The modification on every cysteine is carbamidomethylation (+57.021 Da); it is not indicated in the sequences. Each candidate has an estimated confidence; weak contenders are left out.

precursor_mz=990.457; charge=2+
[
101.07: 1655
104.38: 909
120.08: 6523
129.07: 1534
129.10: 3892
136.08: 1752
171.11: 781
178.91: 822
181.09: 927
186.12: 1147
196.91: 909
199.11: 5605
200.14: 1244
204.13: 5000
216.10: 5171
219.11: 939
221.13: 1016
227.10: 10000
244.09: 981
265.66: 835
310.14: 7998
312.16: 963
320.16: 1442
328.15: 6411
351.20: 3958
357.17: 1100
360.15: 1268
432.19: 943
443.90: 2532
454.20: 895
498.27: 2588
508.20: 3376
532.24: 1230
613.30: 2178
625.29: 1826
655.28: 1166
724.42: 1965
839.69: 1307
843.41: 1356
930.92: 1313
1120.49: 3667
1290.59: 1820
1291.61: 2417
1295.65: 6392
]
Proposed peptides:
1. TNPETFAVDYTQDFFGK (0.90)
Calculated mass: 1978.8949 Da
Share of listed intensity explained: 54%
Cleavages seen: 7 of 16
Protein match: Asparagine--tRNA ligase (asnS, A0AAE6M6Y3)
Position in protein: 195-211
Stretches of unproven order: T1-N2, P3-F6, A7-V8, D9-Q12, G16-K17
Peaks accounted for: y2 at 204.13; y3 at 351.20; y4 at 498.27; y5 at 613.30; y9 at 1120.49; y11 at 1290.59; b2 at 216.10; y1-H2O at 129.10; y2-H2O at 186.12; y16-H2O^2+ at 930.92; internal-PET-H2O at 310.14; internal-TFA at 320.16; internal-PET at 328.15; internal-DYTQ at 508.20; Imm-Q at 101.07; Imm-F at 120.08; Imm-Y at 136.08

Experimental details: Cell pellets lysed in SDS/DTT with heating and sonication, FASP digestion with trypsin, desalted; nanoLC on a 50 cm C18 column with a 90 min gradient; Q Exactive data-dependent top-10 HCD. Sample conditions: material: cell pellet. Proteins were digested with trypsin. Instrument of acquisition: Q Exactive.